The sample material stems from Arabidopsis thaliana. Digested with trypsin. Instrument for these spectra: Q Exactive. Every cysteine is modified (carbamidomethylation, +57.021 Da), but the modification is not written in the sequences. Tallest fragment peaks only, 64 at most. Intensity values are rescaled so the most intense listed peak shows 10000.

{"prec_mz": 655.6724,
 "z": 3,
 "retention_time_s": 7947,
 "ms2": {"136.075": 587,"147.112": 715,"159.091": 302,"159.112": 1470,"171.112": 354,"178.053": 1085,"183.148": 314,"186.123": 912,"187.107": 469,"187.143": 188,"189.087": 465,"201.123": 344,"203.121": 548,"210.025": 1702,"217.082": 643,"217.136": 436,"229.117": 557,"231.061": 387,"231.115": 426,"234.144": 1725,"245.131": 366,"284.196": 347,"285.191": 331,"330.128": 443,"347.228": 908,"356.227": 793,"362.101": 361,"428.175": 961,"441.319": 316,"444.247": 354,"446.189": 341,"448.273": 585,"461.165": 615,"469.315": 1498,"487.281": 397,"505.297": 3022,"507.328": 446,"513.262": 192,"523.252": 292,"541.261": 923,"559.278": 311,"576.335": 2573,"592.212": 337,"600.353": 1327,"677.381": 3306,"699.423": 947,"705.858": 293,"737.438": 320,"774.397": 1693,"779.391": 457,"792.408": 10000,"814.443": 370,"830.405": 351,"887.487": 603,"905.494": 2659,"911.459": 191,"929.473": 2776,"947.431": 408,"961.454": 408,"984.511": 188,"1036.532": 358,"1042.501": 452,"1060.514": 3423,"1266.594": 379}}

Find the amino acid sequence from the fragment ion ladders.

Given a precursor m/z of 655.6724 and a charge of 3+, the neutral mass equals 1963.995 Da.

In the y series, reading runs from the C-terminus and begins at water plus a proton (19.018):
y1 147.112: +128.094 = K
y2 234.144: +87.032 = S
y3 347.228: +113.084 = L/I
y4 448.273: +101.045 = T
y5 505.297: +57.024 = G
y6 576.335: +71.038 = A
y7 677.381: +101.046 = T
y8 792.408: +115.027 = D
y9 905.494: +113.086 = L/I
y10 1036.532: +131.038 = M
y12 1266.594: +230.062 = tentatively D + D
Going from the last y ion to the whole peptide (MH+): 698.41 = a gap that this step does not resolve

b series read N-terminus first; origin at a proton (1.007):
b2 186.123: +185.116 = a gap that could be G + K
b3 285.191: +99.068 = V
b4 356.227: +71.036 = A
b5 469.315: +113.088 = L/I
b6 600.353: +131.038 = M
b7 699.423: +99.070 = V
b8 814.443: +115.020 = D
b9 929.473: +115.030 = D
b10 1060.514: +131.041 = M

These steps get as far as [185.116 Da]VALMVDDMLDTAGTLSK, leaving the gaps open. L = Leu or Ile.

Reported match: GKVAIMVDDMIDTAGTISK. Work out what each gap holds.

185.116 = GK (calculated 185.116)
The peptide's calculated mass is 1963.996 Da.

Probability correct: 99%
Marked peaks:
792.408 y8
1060.514 b10
677.381 y7
505.297 y5
929.473 b9
905.494 y9
576.335 y6
234.144 y2
774.397 y8-18
469.315 b5
600.353 b6
699.423 b7
186.123 b2
347.228 y3
356.227 b4
147.112 y1
217.082 int DT
461.165 int MVDD
887.487 y9-18
448.273 y4
229.117 int ID
203.121 int MV-28
189.087 int DT-28
1042.501 b10-18
330.128 int VDD
217.136 int IM-28
231.115 int MV
231.061 int DD
1266.594 y12
814.443 b8
245.131 int IM
362.101 int DDM
1036.532 y10
171.112 int VA
444.247 y9-18(2+)
284.196 int VAI
201.123 int IS
285.191 b3
441.319 a5
911.459 b9-18